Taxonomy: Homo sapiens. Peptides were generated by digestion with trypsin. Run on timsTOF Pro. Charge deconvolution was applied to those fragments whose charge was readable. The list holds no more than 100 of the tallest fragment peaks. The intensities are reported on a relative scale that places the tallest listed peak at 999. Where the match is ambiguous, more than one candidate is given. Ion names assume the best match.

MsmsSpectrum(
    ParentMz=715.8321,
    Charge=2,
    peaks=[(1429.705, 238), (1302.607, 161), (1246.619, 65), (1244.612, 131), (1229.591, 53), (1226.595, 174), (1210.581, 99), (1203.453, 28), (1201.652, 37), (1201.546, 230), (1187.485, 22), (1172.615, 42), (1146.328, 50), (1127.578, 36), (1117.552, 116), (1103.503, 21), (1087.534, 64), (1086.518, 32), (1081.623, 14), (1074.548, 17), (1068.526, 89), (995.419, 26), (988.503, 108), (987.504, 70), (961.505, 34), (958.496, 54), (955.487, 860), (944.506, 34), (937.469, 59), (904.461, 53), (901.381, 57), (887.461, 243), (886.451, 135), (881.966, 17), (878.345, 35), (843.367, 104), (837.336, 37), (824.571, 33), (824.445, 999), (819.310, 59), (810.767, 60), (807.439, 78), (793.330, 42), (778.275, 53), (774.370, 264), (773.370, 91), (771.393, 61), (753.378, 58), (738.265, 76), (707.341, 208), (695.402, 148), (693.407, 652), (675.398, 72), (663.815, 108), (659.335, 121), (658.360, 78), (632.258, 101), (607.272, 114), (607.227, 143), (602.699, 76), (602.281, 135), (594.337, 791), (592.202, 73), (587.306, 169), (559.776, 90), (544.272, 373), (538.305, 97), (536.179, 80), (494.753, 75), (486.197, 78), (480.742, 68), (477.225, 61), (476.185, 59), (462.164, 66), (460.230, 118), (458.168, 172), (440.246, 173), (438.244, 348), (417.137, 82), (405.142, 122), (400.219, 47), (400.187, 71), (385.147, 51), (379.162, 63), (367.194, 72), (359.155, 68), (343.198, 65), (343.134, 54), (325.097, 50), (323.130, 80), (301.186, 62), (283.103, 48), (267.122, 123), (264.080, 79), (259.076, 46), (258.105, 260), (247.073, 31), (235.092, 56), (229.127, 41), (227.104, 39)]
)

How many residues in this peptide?
Peptide length = 14 residues.

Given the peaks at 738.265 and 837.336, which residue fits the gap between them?
The spacing comes out at 99.071. That corresponds to valine (V), residue mass 99.068.

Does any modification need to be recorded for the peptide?
Yes, as follows: deamidation on N4.

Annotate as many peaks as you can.
  301.186 y3
  405.142 internal GTN(deam)M
  438.244 y4
  458.168 b5-H2O
  476.185 b5
  594.337 y6
  607.227 b6
  693.407 y7
  738.265 b7
  819.310 b8-H2O
  824.445 y8
  837.336 b8
  955.487 y9
  1086.518 y10
  1187.485 b12
  1201.546 y11
  1302.607 y12

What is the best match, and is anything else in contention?
AGTN(deam)MMMVGVHGPK - almost certain